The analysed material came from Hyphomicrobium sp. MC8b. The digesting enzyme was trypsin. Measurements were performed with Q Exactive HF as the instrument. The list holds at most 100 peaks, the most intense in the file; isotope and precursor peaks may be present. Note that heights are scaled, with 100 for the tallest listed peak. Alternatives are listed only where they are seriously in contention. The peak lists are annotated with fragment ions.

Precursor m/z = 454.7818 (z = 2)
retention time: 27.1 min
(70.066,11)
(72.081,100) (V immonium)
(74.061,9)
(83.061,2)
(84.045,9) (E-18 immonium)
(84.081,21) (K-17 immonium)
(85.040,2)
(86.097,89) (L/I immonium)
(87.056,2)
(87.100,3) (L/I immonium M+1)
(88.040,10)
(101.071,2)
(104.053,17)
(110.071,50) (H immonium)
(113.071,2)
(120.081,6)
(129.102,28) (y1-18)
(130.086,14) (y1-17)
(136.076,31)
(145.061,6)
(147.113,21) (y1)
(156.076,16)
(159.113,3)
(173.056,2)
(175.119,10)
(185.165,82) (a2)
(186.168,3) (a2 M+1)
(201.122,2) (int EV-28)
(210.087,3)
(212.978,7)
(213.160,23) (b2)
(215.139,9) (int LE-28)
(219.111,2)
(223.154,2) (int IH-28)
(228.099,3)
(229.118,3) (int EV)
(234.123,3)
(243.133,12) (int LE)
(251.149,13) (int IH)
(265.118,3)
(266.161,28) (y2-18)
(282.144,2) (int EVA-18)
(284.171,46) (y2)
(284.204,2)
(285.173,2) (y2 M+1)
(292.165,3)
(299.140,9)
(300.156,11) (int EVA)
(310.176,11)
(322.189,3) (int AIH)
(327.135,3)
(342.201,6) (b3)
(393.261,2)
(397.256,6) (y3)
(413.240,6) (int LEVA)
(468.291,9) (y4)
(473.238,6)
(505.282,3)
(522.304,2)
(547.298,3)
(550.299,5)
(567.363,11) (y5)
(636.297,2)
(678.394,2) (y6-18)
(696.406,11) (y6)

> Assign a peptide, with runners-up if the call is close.
VLEVAIHK (confident)